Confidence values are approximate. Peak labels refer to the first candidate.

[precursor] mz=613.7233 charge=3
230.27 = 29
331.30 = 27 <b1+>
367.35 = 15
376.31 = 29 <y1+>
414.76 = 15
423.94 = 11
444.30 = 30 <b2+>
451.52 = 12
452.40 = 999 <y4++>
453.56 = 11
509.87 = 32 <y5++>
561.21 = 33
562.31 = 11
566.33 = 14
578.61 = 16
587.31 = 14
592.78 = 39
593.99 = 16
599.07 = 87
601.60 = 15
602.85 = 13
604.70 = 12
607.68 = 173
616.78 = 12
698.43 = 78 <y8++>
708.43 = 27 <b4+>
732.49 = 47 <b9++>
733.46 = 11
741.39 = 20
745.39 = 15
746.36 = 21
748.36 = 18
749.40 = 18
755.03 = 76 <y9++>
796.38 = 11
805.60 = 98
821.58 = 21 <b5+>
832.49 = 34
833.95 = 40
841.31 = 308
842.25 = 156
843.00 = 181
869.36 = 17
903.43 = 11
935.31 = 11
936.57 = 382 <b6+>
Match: [+229.1629]-TIYTIDGLK[+229.1629]K[+229.1629] (confident, 99%)
Modifications: a TMT 6/10/11-plex tag on the N-terminus, a TMT 6/10/11-plex tag on K9 and a TMT 6/10/11-plex tag on K10
Elemental formula: C77[13C]12H150N15[15N]3O22
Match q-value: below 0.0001
Protein match: Serine/threonine-protein kinase DCLK1 (Dclk1, Q9JLM8)
Protein positions: 107-116

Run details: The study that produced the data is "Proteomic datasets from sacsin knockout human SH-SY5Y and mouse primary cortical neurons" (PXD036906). Sample origin: Mus musculus. The protease used was trypsin. These are CID spectra. MS2 resolution: low (0.5 m/z tolerance).